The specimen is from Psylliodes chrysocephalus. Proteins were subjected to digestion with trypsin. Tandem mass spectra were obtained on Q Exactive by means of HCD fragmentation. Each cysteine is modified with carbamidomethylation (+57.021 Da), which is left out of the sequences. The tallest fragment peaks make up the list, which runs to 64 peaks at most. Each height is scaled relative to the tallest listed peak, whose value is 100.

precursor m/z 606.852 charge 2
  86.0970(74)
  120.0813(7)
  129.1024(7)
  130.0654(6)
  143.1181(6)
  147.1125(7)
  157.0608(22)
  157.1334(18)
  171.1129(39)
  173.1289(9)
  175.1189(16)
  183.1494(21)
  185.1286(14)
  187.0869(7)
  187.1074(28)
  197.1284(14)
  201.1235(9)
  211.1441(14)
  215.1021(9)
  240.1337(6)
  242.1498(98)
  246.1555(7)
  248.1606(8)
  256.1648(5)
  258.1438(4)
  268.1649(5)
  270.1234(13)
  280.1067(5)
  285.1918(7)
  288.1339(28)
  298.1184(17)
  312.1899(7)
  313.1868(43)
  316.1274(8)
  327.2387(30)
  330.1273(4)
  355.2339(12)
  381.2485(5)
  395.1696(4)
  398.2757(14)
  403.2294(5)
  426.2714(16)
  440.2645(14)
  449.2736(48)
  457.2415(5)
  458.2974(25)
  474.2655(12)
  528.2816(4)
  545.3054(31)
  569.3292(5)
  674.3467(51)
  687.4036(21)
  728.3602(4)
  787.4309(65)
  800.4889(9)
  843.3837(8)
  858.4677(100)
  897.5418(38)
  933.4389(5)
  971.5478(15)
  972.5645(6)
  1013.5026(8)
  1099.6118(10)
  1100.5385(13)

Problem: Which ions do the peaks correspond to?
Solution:
| m/z | ion |
|---|---|
| 175.12 | y1 |
| 403.23 | y3 |
| 474.27 | y4 |
| 545.31 | y5 |
| 674.35 | y6 |
| 787.43 | y7 |
| 858.47 | y8 |
| 971.55 | y9 |
| 1099.61 | y11 |
| 171.11 | b2 |
| 242.15 | b3 |
| 355.23 | b4 |
| 426.27 | b5 |
| 457.24 | y4-NH3 |
| 528.28 | y5-NH3 |
| 143.12 | a2 |
| 327.24 | a4 |
| 398.28 | a5 |
| 157.13 | int. AI-CO |
| 185.13 | int. AI |
| 256.16 | int. AIA |
| 313.19 | int. GAIA |
| 86.10 | L/I immonium |

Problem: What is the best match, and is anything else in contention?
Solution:
1. LGAIAIEAAVER	0.99
Another precursor seems to contribute: EWPLTQPITK, charge 2, m/z 606.84; its peaks: y1 147.11, y2 248.16, b2 316.13, y4 458.30, y6 687.40, y7 800.49, y8 897.54